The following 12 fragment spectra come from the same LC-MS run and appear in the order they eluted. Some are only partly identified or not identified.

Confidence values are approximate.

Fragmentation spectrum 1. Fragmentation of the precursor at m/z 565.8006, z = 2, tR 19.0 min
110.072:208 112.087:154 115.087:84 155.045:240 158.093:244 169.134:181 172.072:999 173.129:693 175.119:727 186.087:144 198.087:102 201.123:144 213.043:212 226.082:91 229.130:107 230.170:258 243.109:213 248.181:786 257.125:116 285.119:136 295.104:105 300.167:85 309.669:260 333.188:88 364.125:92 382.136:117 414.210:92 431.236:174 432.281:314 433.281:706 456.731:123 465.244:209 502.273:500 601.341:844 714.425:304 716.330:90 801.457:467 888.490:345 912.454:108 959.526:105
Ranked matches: not identified

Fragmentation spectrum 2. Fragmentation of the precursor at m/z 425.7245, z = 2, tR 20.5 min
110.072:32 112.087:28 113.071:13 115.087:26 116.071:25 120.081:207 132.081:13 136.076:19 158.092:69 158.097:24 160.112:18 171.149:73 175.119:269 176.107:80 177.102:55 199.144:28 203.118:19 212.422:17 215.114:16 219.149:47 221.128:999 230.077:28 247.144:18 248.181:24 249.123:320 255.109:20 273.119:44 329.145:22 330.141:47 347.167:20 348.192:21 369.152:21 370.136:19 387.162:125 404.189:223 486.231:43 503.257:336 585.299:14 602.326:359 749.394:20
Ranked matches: unassigned

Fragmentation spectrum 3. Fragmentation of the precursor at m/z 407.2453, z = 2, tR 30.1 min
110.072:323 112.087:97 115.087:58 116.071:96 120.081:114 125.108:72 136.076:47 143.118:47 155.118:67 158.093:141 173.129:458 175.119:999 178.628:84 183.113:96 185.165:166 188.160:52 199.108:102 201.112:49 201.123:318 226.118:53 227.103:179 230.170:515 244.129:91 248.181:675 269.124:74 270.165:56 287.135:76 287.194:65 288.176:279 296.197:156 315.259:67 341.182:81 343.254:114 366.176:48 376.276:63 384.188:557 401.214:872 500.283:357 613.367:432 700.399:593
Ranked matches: unknown

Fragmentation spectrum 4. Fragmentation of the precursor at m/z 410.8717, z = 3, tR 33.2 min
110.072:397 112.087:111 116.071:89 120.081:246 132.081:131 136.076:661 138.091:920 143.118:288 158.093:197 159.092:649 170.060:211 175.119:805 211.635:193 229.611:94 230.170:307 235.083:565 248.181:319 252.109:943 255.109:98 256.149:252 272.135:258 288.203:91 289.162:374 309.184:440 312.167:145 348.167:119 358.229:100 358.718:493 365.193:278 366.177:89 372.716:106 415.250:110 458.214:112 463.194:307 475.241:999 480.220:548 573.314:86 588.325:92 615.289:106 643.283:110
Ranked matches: no peptide assigned

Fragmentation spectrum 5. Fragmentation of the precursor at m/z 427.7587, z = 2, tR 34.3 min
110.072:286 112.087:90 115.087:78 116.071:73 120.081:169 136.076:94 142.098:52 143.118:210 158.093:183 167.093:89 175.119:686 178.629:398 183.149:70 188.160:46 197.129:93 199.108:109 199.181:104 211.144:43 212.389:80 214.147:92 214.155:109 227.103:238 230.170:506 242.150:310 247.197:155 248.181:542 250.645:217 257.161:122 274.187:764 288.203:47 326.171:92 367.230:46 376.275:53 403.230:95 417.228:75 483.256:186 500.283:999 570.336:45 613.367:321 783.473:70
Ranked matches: unidentified

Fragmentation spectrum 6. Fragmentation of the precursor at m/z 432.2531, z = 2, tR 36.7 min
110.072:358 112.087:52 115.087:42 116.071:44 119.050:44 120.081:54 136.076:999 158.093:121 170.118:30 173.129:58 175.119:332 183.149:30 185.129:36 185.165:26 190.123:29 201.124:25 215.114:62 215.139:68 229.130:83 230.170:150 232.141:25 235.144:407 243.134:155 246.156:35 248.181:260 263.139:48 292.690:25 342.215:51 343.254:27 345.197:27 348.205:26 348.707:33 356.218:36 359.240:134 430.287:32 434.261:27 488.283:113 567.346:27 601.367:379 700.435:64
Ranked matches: none found

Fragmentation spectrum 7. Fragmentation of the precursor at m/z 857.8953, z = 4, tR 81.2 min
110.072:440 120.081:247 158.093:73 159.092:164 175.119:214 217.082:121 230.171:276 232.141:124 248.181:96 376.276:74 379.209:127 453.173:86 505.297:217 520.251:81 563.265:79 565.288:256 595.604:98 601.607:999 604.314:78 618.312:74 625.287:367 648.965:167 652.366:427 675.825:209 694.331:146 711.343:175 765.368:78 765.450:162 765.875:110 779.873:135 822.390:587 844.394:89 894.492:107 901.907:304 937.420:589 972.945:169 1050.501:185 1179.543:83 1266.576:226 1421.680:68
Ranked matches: no peptide assigned

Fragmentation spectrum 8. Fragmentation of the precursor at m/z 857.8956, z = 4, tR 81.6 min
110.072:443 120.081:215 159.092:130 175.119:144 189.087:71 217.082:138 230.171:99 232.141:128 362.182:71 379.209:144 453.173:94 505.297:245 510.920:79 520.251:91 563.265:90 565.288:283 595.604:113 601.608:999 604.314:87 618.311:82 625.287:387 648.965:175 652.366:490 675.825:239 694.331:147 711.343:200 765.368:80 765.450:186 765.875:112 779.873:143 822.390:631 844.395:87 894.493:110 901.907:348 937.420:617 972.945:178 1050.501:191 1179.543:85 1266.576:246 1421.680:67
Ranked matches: unidentified

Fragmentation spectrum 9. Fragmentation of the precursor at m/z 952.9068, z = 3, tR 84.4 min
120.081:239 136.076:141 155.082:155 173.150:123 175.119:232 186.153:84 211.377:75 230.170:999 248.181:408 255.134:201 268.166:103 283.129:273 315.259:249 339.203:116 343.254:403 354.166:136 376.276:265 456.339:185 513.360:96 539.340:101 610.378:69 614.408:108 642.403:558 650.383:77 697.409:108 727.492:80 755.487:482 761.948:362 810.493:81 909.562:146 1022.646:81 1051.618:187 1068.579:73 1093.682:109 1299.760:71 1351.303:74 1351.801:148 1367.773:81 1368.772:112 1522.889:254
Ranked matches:
#1 (+229.16)-LLNEDFIPNSPSLGK(+229.16)K(+229.16)QIR (40%)
Fragment ions: Imm-F = 120.081, y1 = 175.119, cleaved tag = 230.170, a1 = 315.259, b1 = 343.254, b2 = 456.339

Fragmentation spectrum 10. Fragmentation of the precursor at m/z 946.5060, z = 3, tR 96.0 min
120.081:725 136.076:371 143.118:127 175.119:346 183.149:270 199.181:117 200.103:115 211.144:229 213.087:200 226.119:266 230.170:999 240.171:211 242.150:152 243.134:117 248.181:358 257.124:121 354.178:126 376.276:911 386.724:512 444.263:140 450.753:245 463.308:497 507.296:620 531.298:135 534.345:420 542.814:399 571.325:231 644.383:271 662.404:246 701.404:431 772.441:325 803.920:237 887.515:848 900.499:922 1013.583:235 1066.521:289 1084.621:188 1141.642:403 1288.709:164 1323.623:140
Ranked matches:
#1 (+229.16)-GRNTNWRMFSANEVILMPDK(+229.16) (25%)
#2 (+229.16)-VSSIRSVGSC(+57.02)RVPSLAGAAGYISSAR (10%)
Fragment ions for the leading candidate: Imm-F = 120.081, cleaved tag = 230.170, y1 = 376.276, b5 2+ = 386.724, y3-NH3 = 571.325, b5 = 772.441

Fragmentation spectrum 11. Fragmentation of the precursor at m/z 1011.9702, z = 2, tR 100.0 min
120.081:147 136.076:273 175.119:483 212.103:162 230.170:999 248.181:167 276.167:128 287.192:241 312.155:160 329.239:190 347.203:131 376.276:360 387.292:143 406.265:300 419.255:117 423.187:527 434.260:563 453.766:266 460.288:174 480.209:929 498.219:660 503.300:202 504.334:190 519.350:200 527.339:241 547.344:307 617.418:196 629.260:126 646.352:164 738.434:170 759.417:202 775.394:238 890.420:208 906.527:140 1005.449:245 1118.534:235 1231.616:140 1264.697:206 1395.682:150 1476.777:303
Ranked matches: unidentified

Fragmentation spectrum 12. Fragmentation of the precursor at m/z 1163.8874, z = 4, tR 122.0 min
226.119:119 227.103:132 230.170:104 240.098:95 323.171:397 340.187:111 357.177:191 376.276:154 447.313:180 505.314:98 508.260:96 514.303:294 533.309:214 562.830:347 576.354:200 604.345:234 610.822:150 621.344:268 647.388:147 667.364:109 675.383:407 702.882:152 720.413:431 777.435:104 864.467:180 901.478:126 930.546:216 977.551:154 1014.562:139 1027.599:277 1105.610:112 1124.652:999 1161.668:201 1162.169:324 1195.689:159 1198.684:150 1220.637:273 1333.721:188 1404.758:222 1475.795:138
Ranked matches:
#1 (+229.16)-DYLVGSLQDLAASAEQLDLVPPQPIAAPEIIAPPPASVEAK(+229.16) (90%)
Fragment ions: int(PQ) = 226.119, int(PE) = 227.103, cleaved tag = 230.170, int(PPQ) = 323.171, int(PEI) = 340.187, int(LQD) = 357.177, y1 = 376.276, y2 = 447.313, b2 = 508.260, y8 2+ = 514.303, int(PPQPI) = 533.309, y9 2+ = 562.830, y3 = 576.354, int(PPQPIA) = 604.345, b3 = 621.344, b4 = 720.413, b5 = 777.435, b6 = 864.467, y7 = 930.546, b7 = 977.551, y8 = 1027.599, b8 = 1105.610, y9 = 1124.652, y21 2+ = 1161.668, y21 2+ M+1 = 1162.169, y10 = 1195.689, b9 = 1220.637, b10 = 1333.721, b11 = 1404.758, b12 = 1475.795

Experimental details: The sample derives from Synechococcus elongatus PCC 7942 = FACHB-805. Proteomic analysis of a Synechococcus elongatus PCC 7942 strain engineered for inducible sucrose secretion, to see how sucrose export changes the proteome. Samples were TMT-labelled and pooled, so the single run holds several conditions mixed together. Experimental condition: strain: PCC 7942. Proteolysis: trypsin. The instrument in this experiment was Q Exactive HF.